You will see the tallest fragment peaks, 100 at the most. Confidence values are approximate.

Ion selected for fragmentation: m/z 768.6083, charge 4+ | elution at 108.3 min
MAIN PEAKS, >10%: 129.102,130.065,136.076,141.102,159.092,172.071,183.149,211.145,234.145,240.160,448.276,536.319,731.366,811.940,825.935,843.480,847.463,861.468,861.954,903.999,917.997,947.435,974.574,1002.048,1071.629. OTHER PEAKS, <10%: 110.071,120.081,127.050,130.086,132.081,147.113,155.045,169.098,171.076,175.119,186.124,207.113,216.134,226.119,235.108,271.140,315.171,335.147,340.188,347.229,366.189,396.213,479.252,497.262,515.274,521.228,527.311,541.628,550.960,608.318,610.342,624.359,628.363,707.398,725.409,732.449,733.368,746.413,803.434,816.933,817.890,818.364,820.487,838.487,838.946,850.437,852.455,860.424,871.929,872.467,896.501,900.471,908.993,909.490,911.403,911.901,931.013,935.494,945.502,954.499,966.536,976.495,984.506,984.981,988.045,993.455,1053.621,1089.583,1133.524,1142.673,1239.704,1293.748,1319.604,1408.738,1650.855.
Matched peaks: 175.119 -> y1 +R, 335.147 -> y2 +C[Carbamidomethyl], 521.228 -> y3 +W, 731.366 -> y5 +PL, 366.189 -> y5(2+), 860.424 -> y6 +E, 947.435 -> y7 +S, 1133.524 -> y8 +W, 1319.604 -> y10 +GE, 172.071 -> b2 +GN, 271.140 -> b3 +V, 155.045 -> b2-17, 110.071 -> imm(H), 159.092 -> imm(W)
Candidate peptides:
1) GNVLGNTHVVESQSGSWGEWSEPLWC[Carbamidomethyl]R 0.90
Mods: carbamidomethylation on C26
Molecular formula: C134H195N39O43S
Calculated mass: 3070.3992 Da
Precursor error: +1.6 ppm
Matched intensity: 13%
Bonds covered: 10 of 26
Source protein: Vitelline membrane outer layer protein 1 homolog (VMO1, Q7Z5L0)
Precursor neutral mass: 3070.404 Da

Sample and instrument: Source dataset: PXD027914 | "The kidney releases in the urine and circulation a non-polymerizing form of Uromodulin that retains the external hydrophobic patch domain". The sample material stems from Homo sapiens. The sample: material: urine; method: Orbitrap Exploris 480, FAIMS 3 compensation voltages, 180 min gradient. Digestion: trypsin. Fragmented by HCD.